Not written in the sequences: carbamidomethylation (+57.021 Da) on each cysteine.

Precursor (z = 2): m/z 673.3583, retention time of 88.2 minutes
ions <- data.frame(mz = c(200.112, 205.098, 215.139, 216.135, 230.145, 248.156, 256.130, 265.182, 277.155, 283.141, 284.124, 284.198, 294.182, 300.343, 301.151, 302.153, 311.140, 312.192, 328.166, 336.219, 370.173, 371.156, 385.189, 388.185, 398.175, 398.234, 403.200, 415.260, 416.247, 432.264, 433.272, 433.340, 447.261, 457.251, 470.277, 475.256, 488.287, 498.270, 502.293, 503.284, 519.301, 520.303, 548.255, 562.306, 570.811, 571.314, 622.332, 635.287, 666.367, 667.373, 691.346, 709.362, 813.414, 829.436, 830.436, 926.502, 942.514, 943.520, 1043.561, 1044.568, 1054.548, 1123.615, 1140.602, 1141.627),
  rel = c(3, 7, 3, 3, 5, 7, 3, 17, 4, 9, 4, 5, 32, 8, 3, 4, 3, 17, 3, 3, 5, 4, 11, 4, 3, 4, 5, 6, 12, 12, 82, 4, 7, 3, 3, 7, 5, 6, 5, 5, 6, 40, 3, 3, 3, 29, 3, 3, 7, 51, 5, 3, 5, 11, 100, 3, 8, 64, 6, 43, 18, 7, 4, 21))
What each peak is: 265.182 (y2+); 336.219 (y3+); 433.272 (y4+); 520.303 (y5+); 667.373 (y6+); 830.436 (y7+); 943.520 (y8+); 1044.568 (y9+); 1141.627 (y10+); 571.314 (y10++); 205.098 (b2+); 302.153 (b3+); 403.200 (b4+); 248.156 (y2-NH3+); 415.260 (y4-H2O+); 416.247 (y4-NH3+); 502.293 (y5-H2O+); 813.414 (y7-NH3+); 926.502 (y8-NH3+); 1123.615 (y10-H2O+); 562.306 (y10-H2O++); 385.189 (b4-H2O+); 498.270 (b5-H2O+); 215.139 (int. TI); 256.130 (int. SPA); 277.155 (int. IY); 283.141 (int. PAN); 294.182 (int. PTI-H2O); 311.140 (int. YF); 312.192 (int. PTI); 370.173 (int. SPAN); 398.175 (int. YFS); 475.256 (int. PTIY); 709.362 (int. PTIYFS)
Proposed peptides: {"GFPTIYFSPANK(+4.03)": 0.99}
Monoisotopic mass: 1344.7016 Da; Mass error: +0.3 ppm; Explained intensity: 79%; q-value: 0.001

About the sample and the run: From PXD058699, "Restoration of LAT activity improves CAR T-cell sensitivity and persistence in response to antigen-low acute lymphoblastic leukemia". Organism of origin: Homo sapiens. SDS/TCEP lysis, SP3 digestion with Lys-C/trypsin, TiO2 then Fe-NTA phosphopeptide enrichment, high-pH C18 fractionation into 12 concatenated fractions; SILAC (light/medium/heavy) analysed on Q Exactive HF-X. The sample was digested using trypsin. Spectra were acquired by HCD fragmentation; the instrument was Q Exactive HF-X.